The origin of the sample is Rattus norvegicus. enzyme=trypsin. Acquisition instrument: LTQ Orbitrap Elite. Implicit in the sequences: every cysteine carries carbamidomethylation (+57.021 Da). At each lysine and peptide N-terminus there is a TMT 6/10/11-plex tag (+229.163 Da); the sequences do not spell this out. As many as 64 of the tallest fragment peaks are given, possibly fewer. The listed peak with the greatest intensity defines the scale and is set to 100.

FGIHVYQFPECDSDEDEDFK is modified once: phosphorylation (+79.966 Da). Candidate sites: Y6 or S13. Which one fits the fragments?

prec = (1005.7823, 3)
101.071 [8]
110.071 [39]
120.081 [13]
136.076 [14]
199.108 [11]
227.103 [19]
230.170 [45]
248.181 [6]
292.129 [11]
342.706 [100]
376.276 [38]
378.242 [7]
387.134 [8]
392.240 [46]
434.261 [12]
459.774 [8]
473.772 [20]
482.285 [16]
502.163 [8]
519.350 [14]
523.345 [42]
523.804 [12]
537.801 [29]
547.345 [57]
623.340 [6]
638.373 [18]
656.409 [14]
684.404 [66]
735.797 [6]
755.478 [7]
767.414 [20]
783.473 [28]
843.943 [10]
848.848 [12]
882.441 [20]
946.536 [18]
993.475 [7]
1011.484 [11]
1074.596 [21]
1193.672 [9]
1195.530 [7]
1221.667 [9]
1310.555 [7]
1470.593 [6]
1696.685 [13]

Evidence: b6²⁺ at 473.772, b7²⁺ at 537.801 and b7 at 1074.596. Fits S13. Does not fit Y6. Site assignment: S13 (FGIHVYQFPECDS[+79.9663]DEDEDFK).

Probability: 99%
Assigned peaks:
- y1, 376.28
- y2, 523.35
- y3, 638.37
- y4, 767.41
- y5, 882.44
- y6, 1011.48
- b2, 434.26
- b3, 547.35
- b4, 684.40
- b4²⁺, 342.71
- b5, 783.47
- b5²⁺, 392.24
- b6, 946.54
- b6²⁺, 473.77
- b7, 1074.60
- b7²⁺, 537.80
- b8, 1221.67
- y6-H2O, 993.48
- y8-H3PO4, 1195.53
- y9-H3PO4, 1310.56
- y10-H3PO4, 1470.59
- y10-H3PO4²⁺, 735.80
- y12-H3PO4, 1696.69
- y12-H3PO4²⁺, 848.85
- a3, 519.35
- a4, 656.41
- a5, 755.48
- a8, 1193.67
- PE-CO internal, 199.11
- PE internal, 227.10
- YQ internal, 292.13
- PEC internal, 387.13
- PECD internal, 502.16
- Q immonium, 101.07
- H immonium, 110.07
- F immonium, 120.08
- Y immonium, 136.08
- tag ion, 230.17